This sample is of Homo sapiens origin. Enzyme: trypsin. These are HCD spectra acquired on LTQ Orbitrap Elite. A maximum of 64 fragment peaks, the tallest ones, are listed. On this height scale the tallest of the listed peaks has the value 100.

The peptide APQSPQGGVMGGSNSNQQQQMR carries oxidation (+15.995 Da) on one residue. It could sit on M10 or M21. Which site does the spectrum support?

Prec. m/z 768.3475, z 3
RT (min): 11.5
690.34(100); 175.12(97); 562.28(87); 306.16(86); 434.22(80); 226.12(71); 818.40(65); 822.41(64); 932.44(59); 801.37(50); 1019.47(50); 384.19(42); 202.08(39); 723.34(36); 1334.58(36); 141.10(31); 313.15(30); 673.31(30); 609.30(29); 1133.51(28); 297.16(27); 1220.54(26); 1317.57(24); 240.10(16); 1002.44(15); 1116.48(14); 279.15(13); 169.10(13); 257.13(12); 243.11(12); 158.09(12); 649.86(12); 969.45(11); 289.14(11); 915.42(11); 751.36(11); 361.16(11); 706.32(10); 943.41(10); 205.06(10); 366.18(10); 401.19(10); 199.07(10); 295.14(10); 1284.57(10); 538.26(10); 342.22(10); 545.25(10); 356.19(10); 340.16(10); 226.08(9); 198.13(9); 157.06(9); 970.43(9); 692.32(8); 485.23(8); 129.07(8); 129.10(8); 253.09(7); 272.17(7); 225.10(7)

The site is M10: APQSPQGGVM[+15.9949]GGSNSNQQQQMR. When tested against y2 at 306.16, y4 at 562.28 and y5 at 690.34, the placement at M10 holds and the placement at M21 does not.

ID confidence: 99%
Annotated peaks: [(141.10, "a2"), (158.09, "y1-NH3"), (169.10, "b2"), (175.12, "y1"), (198.13, "int PQ-CO"), (202.08, "int SN"), (205.06, "int M[+15.9949]G"), (226.12, "int PQ"), (243.11, "int NQ"), (257.13, "int QQ"), (279.15, "b3-H2O"), (289.14, "y2-NH3"), (295.14, "int PQS-H2O"), (297.16, "b3"), (306.16, "y2"), (313.15, "int PQS"), (340.16, "int PQGG"), (356.19, "a4"), (361.16, "int GGVM[+15.9949]"), (366.18, "b4-H2O"), (384.19, "b4"), (434.22, "y3"), (538.26, "int PQSPQ"), (545.25, "y4-NH3"), (562.28, "y4"), (609.30, "b6"), (673.31, "y5-NH3"), (690.34, "y5"), (706.32, "b8-NH3"), (723.34, "b8"), (801.37, "y6-NH3"), (818.40, "y6"), (822.41, "b9"), (915.42, "y7-NH3"), (932.44, "y7"), (969.45, "b10"), (1002.44, "y8-NH3"), (1019.47, "y8"), (1133.51, "y9"), (1220.54, "y10"), (1284.57, "b14"), (1317.57, "y12-NH3"), (1334.58, "y12")]